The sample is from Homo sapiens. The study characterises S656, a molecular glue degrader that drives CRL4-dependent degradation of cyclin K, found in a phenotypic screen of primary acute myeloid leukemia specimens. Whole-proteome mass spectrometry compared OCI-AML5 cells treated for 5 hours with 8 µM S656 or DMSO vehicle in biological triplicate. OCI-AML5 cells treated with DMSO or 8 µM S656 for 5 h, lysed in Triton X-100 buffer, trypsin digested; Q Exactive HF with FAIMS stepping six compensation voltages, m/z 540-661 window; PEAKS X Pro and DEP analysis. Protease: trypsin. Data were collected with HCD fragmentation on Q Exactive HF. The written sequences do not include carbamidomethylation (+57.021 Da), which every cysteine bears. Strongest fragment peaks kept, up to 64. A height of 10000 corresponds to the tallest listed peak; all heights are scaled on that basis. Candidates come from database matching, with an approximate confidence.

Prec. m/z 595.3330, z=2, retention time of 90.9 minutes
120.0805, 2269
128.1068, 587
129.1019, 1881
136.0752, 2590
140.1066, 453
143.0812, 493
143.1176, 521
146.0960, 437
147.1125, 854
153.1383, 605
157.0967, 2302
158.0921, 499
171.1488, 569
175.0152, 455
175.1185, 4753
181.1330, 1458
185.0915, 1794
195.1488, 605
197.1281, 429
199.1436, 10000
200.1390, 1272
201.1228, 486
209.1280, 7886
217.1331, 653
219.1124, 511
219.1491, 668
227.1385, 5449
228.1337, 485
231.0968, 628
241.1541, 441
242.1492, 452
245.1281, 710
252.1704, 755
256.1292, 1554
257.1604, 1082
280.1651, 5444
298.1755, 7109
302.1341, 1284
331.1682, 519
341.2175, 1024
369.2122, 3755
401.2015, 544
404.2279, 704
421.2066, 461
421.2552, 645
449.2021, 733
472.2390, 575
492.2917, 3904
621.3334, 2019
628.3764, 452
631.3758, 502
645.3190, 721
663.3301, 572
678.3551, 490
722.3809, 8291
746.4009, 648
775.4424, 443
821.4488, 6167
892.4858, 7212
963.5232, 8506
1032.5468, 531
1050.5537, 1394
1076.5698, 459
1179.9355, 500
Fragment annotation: {"120.0805": "imm. F", "140.1066": "b1", "143.0812": "internal AA", "158.0921": "y1-NH3", "175.1185": "y1", "199.1436": "a2", "201.1228": "internal VT", "209.1280": "b2-H2O", "219.1124": "internal AF", "227.1385": "b2", "231.0968": "internal TE", "242.1492": "internal AAV", "257.1604": "y2-NH3", "280.1651": "b3-H2O", "298.1755": "b3", "302.1341": "internal TEA", "341.2175": "a4", "369.2122": "b4", "401.2015": "internal AVTE", "404.2279": "y3-NH3", "421.2552": "y3", "449.2021": "internal TEAF", "492.2917": "y4", "621.3334": "y5", "722.3809": "y6", "821.4488": "y7", "892.4858": "y8", "963.5232": "y9", "1032.5468": "y10-H2O", "1050.5537": "y10"}
Best match: [Delta:H(2)C(2)]-LSAAVTEAFVR, 0.90
Theoretical neutral mass: 1188.6503 Da | Error: +1.0 ppm | Share of listed intensity explained: 77% | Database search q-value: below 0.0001 | Source protein: Valine--tRNA ligase (VARS1, P26640) | Residues: 451-461 | Measured neutral mass: 1188.651 Da | Order not fixed by the main ion series: F9-V10